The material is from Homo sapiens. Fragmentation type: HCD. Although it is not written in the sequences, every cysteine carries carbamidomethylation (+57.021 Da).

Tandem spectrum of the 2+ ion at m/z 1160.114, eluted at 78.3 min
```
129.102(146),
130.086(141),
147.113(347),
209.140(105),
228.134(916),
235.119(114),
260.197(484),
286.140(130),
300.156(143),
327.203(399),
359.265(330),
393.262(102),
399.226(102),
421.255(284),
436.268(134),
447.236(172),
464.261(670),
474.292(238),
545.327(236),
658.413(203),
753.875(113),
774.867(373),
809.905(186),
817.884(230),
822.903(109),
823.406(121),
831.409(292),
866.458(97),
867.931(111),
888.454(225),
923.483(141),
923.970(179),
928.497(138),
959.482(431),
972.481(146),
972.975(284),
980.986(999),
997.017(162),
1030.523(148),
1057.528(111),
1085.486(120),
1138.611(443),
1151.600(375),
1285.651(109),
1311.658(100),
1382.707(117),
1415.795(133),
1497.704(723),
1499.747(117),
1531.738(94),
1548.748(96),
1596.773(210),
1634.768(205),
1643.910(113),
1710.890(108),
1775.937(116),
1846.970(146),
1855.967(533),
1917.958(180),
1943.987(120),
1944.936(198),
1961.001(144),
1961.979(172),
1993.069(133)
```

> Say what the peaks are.
147.113 y1 +K | 260.197 y2 +L | 359.265 y3 +V | 474.292 y4 +D | 545.327 y5 +A | 658.413 y6 +L | 1855.967 y16 | 928.497 y16^2 | 997.017 y17^2 +H | 228.134 b2 +(+43.01)-AL | 327.203 b3 +V | 464.261 b4 +H | 774.867 b13^2 | 831.409 b14^2 +I | 980.986 b17^2 +LAD | 1030.523 b18^2 +V | 129.102 y1-18 | 130.086 y1-17 | 822.903 b14-17^2 | 972.481 b17-17^2 | 436.268 a4 | 1151.600 prec-17^2 | 235.119 HP internal | 286.140 ADV internal | 300.156 LAD internal | 399.226 LADV internal | 823.406 b14-17^2 isotope | 972.975 b17-17^2 isotope

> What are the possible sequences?
1. (+43.01)-ALVHPDLDRETEEILADVLK | 99%

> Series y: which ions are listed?
y1, y2, y3, y4, y5, y6, y16 and y17.

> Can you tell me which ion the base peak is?
The ion observed at m/z 980.986 is b17^2. It represents the first 17 residues (ALVHPDLDRETEEILAD), charge 2+.

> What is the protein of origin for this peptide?
Eukaryotic translation initiation factor 6 (EIF6, P56537), residues 115 to 134.